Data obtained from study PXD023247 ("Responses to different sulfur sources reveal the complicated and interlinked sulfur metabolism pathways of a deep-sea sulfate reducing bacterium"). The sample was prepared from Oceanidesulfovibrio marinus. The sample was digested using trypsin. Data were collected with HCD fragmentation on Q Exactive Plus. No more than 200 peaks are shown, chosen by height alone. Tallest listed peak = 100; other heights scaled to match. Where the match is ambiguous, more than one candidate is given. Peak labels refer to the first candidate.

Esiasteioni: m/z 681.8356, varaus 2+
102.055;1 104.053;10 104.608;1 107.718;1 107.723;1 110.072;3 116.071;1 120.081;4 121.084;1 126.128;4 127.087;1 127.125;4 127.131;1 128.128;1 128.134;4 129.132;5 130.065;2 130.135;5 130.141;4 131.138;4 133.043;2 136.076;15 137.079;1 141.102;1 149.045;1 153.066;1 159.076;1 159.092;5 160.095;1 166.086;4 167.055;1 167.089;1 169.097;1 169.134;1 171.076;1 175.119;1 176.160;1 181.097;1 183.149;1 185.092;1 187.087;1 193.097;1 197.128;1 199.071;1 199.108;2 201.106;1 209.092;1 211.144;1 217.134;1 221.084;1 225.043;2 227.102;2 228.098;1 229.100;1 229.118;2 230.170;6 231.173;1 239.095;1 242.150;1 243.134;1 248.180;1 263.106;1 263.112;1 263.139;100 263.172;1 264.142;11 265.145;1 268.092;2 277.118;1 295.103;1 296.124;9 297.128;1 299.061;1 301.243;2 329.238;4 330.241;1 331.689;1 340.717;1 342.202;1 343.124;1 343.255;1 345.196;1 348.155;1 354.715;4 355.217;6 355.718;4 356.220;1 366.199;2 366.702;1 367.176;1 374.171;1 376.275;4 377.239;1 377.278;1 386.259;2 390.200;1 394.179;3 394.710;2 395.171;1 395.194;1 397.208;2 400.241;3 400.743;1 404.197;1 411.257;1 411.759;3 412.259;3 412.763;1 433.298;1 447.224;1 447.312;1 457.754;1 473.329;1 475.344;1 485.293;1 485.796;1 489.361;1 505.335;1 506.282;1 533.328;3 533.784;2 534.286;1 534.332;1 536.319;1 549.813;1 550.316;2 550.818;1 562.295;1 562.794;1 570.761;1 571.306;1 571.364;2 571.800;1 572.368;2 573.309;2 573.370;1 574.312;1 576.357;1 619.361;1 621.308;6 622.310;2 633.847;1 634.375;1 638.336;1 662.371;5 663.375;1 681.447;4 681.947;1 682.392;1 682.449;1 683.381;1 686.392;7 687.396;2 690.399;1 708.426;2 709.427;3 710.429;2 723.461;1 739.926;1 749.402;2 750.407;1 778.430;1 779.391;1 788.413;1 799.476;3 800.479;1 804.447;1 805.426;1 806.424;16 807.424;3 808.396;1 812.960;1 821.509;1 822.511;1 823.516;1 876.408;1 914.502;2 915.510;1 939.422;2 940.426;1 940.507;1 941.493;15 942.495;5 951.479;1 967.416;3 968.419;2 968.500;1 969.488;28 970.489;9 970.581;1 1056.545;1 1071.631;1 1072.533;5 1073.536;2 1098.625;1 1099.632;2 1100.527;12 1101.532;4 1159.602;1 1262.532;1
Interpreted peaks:
y1 +F 166.086
y2 +P 263.139
y3 +M 394.179
b1 +[+229.1629]-V 329.238
b2 +G 386.259
b3 +F 533.328
b4 +E 662.371
b5 +S 749.402
b6 +G 806.424
b7 +Y 969.488
b8 +M 1100.527
b6-18 788.413
b7-18 951.479
a1 301.243
a3 505.335
a4 634.375
a6 778.430
a7 941.493
a8 1072.533
internal MP-28 201.106
internal MP 229.100
internal FE 277.118
immonium E 102.055
immonium M 104.053
immonium F 120.081
immonium Y 136.076
cleaved tag 230.170
reporter ion 126.128
reporter ion 127.125
reporter ion 127.131
reporter ion 128.128
reporter ion 128.134
reporter ion 129.132
reporter ion 130.135
reporter ion 130.141
reporter ion 131.138
immonium F+i 121.084
immonium Y+i 137.079
y1+i 167.089
cleaved tag+i 231.173
y2+i 264.142
y2+2i 265.145
b1+i 330.241
b3+i 534.332
b4+i 663.375
b5+i 750.407
b6+i 807.424
a7+i 942.495
b7+i 970.489
a8+i 1073.536
b8+i 1101.532
First choice: [+229.1629]-VGFESGYMPF (confidence 99%)
Formula: C62[13C]4H92N11[15N]O17S | Calculated mass: 1361.6529 Da | Error: +2.8 ppm | Intensity explained: 62% | Backbone bonds with an ion: 9 of 9 | From protein: Amino acid ABC transporter substrate-binding protein (DQK91_19230, A0A6P1ZBH2) | Residues: 42-51 | Species: Oceanidesulfovibrio marinus | Neutral mass: 1361.657 Da | Peptide ends: one end was not made by the enzyme